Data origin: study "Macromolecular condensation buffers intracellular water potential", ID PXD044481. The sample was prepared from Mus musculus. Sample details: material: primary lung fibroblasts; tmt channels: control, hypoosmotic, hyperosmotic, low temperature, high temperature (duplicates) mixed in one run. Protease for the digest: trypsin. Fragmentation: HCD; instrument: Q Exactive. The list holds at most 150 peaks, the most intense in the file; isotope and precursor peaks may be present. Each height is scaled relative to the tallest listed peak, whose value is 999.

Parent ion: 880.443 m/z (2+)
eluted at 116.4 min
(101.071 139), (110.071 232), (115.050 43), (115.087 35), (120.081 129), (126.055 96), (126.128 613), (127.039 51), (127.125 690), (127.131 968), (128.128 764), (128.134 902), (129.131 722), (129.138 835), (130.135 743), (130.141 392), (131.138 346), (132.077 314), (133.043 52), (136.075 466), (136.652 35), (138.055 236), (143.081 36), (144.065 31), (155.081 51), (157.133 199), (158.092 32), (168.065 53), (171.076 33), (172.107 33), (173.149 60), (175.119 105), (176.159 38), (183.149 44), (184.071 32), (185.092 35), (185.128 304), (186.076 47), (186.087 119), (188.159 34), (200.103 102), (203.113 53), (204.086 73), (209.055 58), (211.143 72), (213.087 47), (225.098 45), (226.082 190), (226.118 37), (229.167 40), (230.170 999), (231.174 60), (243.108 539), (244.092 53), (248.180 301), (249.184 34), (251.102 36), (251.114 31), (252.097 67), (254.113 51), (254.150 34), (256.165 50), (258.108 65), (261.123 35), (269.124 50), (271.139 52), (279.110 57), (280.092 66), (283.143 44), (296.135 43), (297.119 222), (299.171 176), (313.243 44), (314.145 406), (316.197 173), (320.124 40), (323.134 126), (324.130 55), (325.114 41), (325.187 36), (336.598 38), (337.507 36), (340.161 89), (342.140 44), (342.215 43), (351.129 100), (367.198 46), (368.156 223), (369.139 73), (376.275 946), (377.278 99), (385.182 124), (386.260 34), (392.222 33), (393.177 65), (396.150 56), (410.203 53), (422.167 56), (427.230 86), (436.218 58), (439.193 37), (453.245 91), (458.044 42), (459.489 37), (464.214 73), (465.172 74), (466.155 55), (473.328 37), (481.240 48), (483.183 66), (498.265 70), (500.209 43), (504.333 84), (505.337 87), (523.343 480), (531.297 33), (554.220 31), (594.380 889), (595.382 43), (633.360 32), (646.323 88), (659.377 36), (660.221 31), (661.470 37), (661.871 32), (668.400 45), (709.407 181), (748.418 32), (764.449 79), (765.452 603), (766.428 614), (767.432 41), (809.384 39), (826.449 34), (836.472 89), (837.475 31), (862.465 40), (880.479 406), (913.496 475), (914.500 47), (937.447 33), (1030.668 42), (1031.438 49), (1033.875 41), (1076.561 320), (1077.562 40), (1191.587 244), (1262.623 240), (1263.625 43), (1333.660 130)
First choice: LANQAADYFGDAFK[TMT6plex]
Posterior probability: 0.99
Modifications: a TMT 6/10/11-plex tag on K14; Share of listed intensity explained: 69%; Species: Mus musculus
Assigned peaks: 230.170 (cleaved tag), 127.131 (reporter ion), 376.275 (y1), 128.134 (reporter ion), 594.380 (y3), 129.138 (reporter ion), 128.128 (reporter ion), 130.135 (reporter ion), 129.131 (reporter ion), 127.125 (reporter ion), 766.428 (y5), 126.128 (reporter ion), 243.108 (internal NQ), 523.343 (y2), 913.496 (y6), 136.075 (Imm-Y), 314.145 (internal ANQ), 130.141 (reporter ion), 131.138 (reporter ion), 1076.561 (y7), 185.128 (b2), 1191.587 (y8), 1262.623 (y9), 157.133 (a2), 709.407 (y4), 299.171 (b3), 101.071 (Imm-Q), 1333.660 (y10), 120.081 (Imm-F), 385.182 (internal ANQA), 186.087 (internal AN), 200.103 (internal QA), 377.278 (y1 M+1), 427.230 (b4), 498.265 (b5), 483.183 (internal DYFG), 258.108 (internal AAD), 231.174 (cleaved tag M+1), 244.092 (internal GDA), 410.203 (b4-NH3), 271.139 (internal QAA), 481.240 (b5-NH3), 914.500 (y6 M+1), 595.382 (y3 M+1), 1263.625 (y9 M+1), 767.432 (y5 M+1), 320.124 (internal FGD), 1077.562 (y7 M+1), 143.081 (internal AA), 115.087 (internal AA-CO), 172.107 (internal QA-CO), 158.092 (internal AN-CO), 748.418 (y5-H2O)